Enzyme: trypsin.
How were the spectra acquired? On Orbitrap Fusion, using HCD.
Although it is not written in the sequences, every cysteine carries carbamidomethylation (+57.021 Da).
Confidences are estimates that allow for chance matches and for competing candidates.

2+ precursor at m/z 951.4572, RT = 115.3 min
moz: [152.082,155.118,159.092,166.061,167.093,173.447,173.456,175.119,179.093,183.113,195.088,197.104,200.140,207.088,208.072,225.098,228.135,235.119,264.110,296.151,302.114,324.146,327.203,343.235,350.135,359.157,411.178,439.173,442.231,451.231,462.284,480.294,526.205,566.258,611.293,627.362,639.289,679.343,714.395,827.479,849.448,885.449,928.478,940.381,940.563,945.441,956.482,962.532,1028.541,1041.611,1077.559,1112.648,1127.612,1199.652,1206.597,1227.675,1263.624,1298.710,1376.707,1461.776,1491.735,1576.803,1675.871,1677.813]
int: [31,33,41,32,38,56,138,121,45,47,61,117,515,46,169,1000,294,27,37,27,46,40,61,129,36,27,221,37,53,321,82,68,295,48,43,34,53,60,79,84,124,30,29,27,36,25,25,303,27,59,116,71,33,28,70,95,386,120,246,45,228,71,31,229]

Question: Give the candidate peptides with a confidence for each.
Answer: SHWDIGEDLGILDFER
Certainty: confident
Other candidates: n/a

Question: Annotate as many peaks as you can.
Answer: imm(W) (159.092), y1 (175.119), a2 (197.104), b2-H2O (207.088), b2 (225.098), int HW-CO (296.151), int WD (302.114), int HW (324.146), b3 (411.178), int HWD (439.173), y3 (451.231), b4 (526.205), y4 (566.258), a5 (611.293), b5 (639.289), y5 (679.343), y7 (849.448), b8 (940.381), y8 (962.532), y9 (1077.559), y10 (1206.597), y11 (1263.624), y12 (1376.707), y13 (1491.735), y14 (1677.813)